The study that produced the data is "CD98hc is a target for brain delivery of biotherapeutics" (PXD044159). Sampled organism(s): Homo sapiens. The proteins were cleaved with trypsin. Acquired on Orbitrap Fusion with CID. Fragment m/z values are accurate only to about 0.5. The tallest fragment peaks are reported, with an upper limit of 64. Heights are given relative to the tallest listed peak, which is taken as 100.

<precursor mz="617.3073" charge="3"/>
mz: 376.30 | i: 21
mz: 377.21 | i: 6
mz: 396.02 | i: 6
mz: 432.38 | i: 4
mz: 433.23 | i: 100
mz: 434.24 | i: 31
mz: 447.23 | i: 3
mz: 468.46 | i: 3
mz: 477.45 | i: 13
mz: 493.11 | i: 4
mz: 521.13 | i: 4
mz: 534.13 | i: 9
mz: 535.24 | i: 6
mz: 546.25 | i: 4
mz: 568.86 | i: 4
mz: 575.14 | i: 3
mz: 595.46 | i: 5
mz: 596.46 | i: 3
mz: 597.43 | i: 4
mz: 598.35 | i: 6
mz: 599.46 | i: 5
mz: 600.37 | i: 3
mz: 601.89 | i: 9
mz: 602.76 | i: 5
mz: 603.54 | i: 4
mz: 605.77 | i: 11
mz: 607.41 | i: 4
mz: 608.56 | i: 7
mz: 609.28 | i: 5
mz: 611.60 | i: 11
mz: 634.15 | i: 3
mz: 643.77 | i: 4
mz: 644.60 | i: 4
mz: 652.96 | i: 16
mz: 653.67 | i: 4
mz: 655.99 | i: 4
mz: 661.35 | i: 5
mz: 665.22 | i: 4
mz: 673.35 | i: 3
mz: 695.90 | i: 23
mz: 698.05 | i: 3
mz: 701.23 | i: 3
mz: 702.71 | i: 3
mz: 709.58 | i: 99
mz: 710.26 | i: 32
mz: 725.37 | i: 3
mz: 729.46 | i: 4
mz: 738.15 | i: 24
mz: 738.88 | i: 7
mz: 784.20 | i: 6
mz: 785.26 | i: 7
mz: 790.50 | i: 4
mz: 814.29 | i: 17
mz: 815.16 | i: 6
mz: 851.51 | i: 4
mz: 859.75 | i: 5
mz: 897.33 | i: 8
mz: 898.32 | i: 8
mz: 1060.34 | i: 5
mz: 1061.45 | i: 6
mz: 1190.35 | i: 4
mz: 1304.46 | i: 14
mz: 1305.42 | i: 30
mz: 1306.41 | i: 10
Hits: {"FTDEYQLYEDIGK[TMT6plex]": "almost certain"}
Chemical formula: C82[13C]4H125N16[15N]O28 | Calculated mass: 1848.8985 Da | Intensity explained: 56% | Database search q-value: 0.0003 | Residues the ladder does not order: F1-E4, Y5-Q6
Assigned peaks:
mz: 376.30 | i: 21 | label: y1
mz: 377.21 | i: 6 | label: y1+i
mz: 396.02 | i: 6 | label: ?
mz: 432.38 | i: 4 | label: ?
mz: 433.23 | i: 100 | label: y2
mz: 434.24 | i: 31 | label: y2+i
mz: 447.23 | i: 3 | label: ?
mz: 468.46 | i: 3 | label: ?
mz: 477.45 | i: 13 | label: y6(2+)
mz: 493.11 | i: 4 | label: b4
mz: 521.13 | i: 4 | label: ?
mz: 534.13 | i: 9 | label: y7(2+)
mz: 535.24 | i: 6 | label: ?
mz: 546.25 | i: 4 | label: y3
mz: 568.86 | i: 4 | label: ?
mz: 575.14 | i: 3 | label: ?
mz: 595.46 | i: 5 | label: ?
mz: 596.46 | i: 3 | label: ?
mz: 597.43 | i: 4 | label: ?
mz: 598.35 | i: 6 | label: ?
mz: 599.46 | i: 5 | label: ?
mz: 600.37 | i: 3 | label: ?
mz: 601.89 | i: 9 | label: ?
mz: 602.76 | i: 5 | label: ?
mz: 603.54 | i: 4 | label: ?
mz: 605.77 | i: 11 | label: ?
mz: 607.41 | i: 4 | label: ?
mz: 608.56 | i: 7 | label: ?
mz: 609.28 | i: 5 | label: ?
mz: 611.60 | i: 11 | label: precursor-H2O(3+)
mz: 634.15 | i: 3 | label: ?
mz: 643.77 | i: 4 | label: ?
mz: 644.60 | i: 4 | label: ?
mz: 652.96 | i: 16 | label: b10(2+)
mz: 653.67 | i: 4 | label: ?
mz: 655.99 | i: 4 | label: ?
mz: 661.35 | i: 5 | label: y4
mz: 665.22 | i: 4 | label: ?
mz: 673.35 | i: 3 | label: ?
mz: 695.90 | i: 23 | label: ?
mz: 698.05 | i: 3 | label: ?
mz: 701.23 | i: 3 | label: ?
mz: 702.71 | i: 3 | label: ?
mz: 709.58 | i: 99 | label: b11(2+)
mz: 710.26 | i: 32 | label: ?
mz: 725.37 | i: 3 | label: ?
mz: 729.46 | i: 4 | label: ?
mz: 738.15 | i: 24 | label: b12(2+)
mz: 738.88 | i: 7 | label: ?
mz: 784.20 | i: 6 | label: b6
mz: 785.26 | i: 7 | label: ?
mz: 790.50 | i: 4 | label: y5
mz: 814.29 | i: 17 | label: ?
mz: 815.16 | i: 6 | label: ?
mz: 851.51 | i: 4 | label: ?
mz: 859.75 | i: 5 | label: ?
mz: 897.33 | i: 8 | label: b7
mz: 898.32 | i: 8 | label: ?
mz: 1060.34 | i: 5 | label: b8
mz: 1061.45 | i: 6 | label: ?
mz: 1190.35 | i: 4 | label: ?
mz: 1304.46 | i: 14 | label: b10
mz: 1305.42 | i: 30 | label: ?
mz: 1306.41 | i: 10 | label: ?